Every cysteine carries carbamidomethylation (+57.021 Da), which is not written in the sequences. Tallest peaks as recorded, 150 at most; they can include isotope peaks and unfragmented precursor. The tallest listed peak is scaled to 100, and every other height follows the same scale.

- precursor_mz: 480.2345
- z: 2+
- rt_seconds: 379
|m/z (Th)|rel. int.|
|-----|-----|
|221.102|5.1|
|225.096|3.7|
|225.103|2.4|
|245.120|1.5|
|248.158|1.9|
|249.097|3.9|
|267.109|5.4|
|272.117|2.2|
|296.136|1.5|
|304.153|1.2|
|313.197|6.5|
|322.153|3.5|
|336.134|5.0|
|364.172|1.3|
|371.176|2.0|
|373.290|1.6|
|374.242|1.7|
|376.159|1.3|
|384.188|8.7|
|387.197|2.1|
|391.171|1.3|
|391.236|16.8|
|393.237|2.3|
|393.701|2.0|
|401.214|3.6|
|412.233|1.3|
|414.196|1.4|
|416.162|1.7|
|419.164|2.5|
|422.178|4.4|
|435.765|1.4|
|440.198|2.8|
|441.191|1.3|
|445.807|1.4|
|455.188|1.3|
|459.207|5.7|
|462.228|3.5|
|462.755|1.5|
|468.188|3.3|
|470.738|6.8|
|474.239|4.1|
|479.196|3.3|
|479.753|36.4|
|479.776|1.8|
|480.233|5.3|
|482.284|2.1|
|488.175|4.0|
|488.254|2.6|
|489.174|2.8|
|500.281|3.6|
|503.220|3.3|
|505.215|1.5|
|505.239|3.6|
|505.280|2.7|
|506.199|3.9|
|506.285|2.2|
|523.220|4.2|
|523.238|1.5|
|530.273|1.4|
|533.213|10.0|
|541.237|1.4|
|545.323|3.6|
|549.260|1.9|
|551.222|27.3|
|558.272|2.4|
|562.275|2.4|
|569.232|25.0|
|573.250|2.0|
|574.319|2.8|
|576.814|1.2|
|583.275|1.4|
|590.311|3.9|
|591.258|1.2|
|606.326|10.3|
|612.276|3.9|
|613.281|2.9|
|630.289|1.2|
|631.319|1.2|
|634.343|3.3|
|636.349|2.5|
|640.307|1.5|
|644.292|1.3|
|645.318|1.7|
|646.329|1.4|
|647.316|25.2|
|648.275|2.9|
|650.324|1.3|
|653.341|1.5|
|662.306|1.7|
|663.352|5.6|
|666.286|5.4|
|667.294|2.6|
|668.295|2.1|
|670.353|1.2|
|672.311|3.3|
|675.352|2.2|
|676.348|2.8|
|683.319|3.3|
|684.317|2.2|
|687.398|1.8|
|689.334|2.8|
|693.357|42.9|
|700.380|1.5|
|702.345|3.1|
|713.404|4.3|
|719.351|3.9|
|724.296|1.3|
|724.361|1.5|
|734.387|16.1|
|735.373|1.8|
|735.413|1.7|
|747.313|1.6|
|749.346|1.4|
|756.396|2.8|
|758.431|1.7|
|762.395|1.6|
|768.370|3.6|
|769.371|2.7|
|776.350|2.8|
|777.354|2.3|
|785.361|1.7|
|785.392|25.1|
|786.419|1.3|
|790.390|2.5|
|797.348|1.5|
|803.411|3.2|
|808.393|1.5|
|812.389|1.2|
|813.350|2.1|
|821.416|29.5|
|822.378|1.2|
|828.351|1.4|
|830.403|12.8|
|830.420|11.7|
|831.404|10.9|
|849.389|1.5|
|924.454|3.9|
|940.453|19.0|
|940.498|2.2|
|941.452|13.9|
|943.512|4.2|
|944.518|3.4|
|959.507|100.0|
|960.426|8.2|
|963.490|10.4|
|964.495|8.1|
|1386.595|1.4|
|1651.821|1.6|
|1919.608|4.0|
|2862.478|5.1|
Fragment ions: [(391.236, "y3 +PFK"), (505.280, "y4 +N"), (606.326, "y5 +T"), (693.357, "y6 +S"), (830.420, "y7 +H"), (267.109, "b2 +EH"), (455.188, "b4 +ST"), (569.232, "b5 +N"), (666.286, "b6 +P"), (813.350, "b7 +F"), (488.254, "y4-NH3"), (675.352, "y6-H2O"), (249.097, "b2-H2O"), (336.134, "b3-H2O"), (551.222, "b5-H2O"), (648.275, "b6-H2O"), (541.237, "a5"), (785.361, "a7"), (480.233, "precursor++"), (667.294, "b6 iso1"), (668.295, "b6 iso2")]
Match: EHSTNPFK
Estimated probability: 0.99
Modified residues: none; Monoisotopic mass: 958.4508 Da; Error: +3.8 ppm; Bond coverage: 7 of 7; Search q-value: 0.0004; Order not shown by the fragments: none

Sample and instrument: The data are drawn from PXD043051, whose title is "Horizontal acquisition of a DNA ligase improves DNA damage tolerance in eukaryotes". The specimen is from Adineta vaga. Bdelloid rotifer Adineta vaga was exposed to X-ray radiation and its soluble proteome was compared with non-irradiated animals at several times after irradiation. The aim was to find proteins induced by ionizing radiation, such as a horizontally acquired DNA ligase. The sample: material: whole animal soluble protein extract. Digest: trypsin. Source instrument: timsTOF Pro.